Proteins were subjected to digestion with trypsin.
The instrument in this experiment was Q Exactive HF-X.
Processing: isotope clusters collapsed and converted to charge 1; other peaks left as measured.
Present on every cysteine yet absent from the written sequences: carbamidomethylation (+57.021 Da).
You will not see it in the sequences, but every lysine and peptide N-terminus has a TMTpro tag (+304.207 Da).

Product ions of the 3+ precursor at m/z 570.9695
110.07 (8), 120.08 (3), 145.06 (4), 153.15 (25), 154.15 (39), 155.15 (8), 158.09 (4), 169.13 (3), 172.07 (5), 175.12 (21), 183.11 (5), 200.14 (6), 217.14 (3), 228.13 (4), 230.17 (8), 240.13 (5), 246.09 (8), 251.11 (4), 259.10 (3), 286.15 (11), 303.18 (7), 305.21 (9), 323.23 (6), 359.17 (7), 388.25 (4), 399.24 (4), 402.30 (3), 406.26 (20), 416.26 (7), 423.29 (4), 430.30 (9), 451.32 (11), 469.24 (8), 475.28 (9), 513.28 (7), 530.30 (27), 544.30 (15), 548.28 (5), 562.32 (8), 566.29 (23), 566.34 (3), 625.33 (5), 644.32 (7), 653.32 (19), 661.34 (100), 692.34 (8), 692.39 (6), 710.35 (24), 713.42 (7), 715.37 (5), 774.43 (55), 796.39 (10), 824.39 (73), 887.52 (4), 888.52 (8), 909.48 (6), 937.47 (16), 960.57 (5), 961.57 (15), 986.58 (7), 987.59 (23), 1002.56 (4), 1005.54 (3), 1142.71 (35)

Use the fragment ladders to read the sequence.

Neutral precursor mass: 1709.887 Da, from m/z 570.9695 at charge 3+.

y fragments, read from the C-terminus, starting with one water and one proton (19.018):
y1 175.12: +156.10 = R
y2 303.18: +128.06 = Q
y3 416.26: +113.08 = L/I
y4 530.30: +114.04 = N
y5 661.34: +131.04 = M
y6 774.43: +113.09 = L/I
y7 887.52: +113.09 = L/I
Gap from the last y ion to MH+: 823.37 = a gap, not read here

b ladder, read from the N-terminal end, beginning with a proton (1.007):
b1 406.26: +405.25 = T with the terminal +304.21
b2 566.29: +160.03 = C(+57.02)
b3 653.32: +87.03 = S
b4 710.35: +57.03 = G
b5 824.39: +114.04 = N
b6 937.47: +113.08 = L/I

Peptide matched to the spectrum: TCSGNLIMNLQR, computed mass 1709.888 Da. These steps cannot tell L from I.

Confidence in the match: confident, 99%
Labelled peaks:
- int(SG), 145.06
- y1-NH3, 158.09
- int(GN), 172.07
- y1, 175.12
- int(NL-CO), 200.14
- int(NL), 228.13
- int(MN), 246.09
- int(SGN), 259.10
- y2-NH3, 286.15
- y2, 303.18
- cleaved tag, 305.21
- int(IMN), 359.17
- y3-NH3, 399.24
- b1, 406.26
- y3, 416.26
- y4-NH3, 513.28
- y4, 530.30
- b2-H2O, 548.28
- b2, 566.29
- a3, 625.33
- y5-NH3, 644.32
- b3, 653.32
- y5, 661.34
- b4-H2O, 692.34
- b4, 710.35
- y6, 774.43
- a5, 796.39
- b5, 824.39
- y7, 887.52
- a6, 909.48
- b6, 937.47